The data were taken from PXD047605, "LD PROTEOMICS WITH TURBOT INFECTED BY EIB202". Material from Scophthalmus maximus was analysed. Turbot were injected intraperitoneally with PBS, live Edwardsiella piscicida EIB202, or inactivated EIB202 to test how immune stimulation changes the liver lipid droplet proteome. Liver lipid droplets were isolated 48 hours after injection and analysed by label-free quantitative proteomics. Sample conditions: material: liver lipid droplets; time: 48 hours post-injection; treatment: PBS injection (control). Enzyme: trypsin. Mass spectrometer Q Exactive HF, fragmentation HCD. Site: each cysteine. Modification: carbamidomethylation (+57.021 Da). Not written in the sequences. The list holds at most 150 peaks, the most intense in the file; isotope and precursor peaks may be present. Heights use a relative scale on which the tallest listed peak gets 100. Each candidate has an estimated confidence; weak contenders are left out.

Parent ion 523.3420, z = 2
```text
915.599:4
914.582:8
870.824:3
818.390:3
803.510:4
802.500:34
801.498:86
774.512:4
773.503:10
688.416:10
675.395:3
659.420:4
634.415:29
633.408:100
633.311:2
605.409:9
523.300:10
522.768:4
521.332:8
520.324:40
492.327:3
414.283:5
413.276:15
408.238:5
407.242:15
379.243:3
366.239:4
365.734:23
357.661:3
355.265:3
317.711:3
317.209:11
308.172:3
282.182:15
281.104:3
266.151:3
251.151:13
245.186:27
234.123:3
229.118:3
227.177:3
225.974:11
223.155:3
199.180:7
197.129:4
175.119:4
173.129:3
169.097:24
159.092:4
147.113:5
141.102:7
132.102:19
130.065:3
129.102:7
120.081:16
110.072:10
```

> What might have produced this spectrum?
HLGVILPALL
Probability correct: 0.99
Other candidates: n/a

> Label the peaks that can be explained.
{"132.102": "y1", "245.186": "y2", "413.276": "y4", "251.151": "b2", "308.172": "b3", "407.242": "b4", "520.324": "b5", "633.408": "b6", "317.209": "b6^2+", "365.734": "b7^2+", "801.498": "b8", "914.582": "b9", "227.177": "y2-H2O", "223.155": "a2", "379.243": "a4", "492.327": "a5", "605.409": "a6", "773.503": "a8", "141.102": "internal PA-CO", "169.097": "internal PA", "282.182": "internal LPA", "110.072": "immonium H", "317.711": "b6^2+ 13C", "366.239": "b7^2+ 13C", "414.283": "y4 13C", "521.332": "b5 13C", "634.415": "b6 13C", "774.512": "a8 13C", "802.500": "b8 13C", "803.510": "b8 13C2"}

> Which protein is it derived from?
Putative translational activator GCN1 (SMAX5B_009537, A0A2U9BTD6), residues 2106 to 2115; number of other genes with the same peptide: 2.

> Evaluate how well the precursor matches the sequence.
Against the calculated m/z of 523.3421, the error is -0.1 ppm.